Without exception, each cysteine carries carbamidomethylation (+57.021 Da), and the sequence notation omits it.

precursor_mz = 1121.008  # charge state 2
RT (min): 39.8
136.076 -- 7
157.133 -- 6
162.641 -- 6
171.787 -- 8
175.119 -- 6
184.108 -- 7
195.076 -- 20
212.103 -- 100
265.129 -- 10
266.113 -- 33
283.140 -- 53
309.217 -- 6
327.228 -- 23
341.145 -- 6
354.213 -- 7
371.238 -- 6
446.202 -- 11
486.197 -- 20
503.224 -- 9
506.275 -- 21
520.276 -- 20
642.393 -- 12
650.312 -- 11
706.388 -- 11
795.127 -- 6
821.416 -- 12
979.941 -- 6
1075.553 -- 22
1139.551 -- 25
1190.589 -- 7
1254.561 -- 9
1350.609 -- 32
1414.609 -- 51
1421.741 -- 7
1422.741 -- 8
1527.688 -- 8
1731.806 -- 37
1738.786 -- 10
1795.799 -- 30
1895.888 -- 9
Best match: NPAYGPNICDGNFDTVAM[Oxidation]LR
Estimated confidence: confident, 99%
Other contenders: -
Modifications: oxidation on M18 | Formula: C95H145N27O32S2 | Calculated mass: 2239.9990 Da | Matched intensity: 80% | Bonds covered: 11 of 19 | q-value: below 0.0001 | Species: Mus musculus | Order not fixed by the main ion series: N1-P2, P6-N7, C9-D10, G11-F13, T15-V16, A17-L19
Labelled peaks:
b2 212.103
b3 283.140
y12 1414.609
y16-CH4SO 1731.806
b3-NH3 266.113
y12-CH4SO 1350.609
y16 1795.799
y10 1139.551
y10-CH4SO 1075.553
y4 506.275
b2-NH3 195.076
b5-NH3 486.197
y7 821.416
y6-CH4SO 642.393
b4 446.202
y6 706.388
b3-H2O 265.129
y15 1738.786
b5 503.224
y13 1527.688
imm Y 136.076
a2 184.108
y17(2+) 979.941
y3-CH4SO 371.238
y1 175.119

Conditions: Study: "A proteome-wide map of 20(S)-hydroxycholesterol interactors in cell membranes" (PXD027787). The sample was sourced from Mus musculus. Proteolysis: trypsin. Ions fragmented via HCD.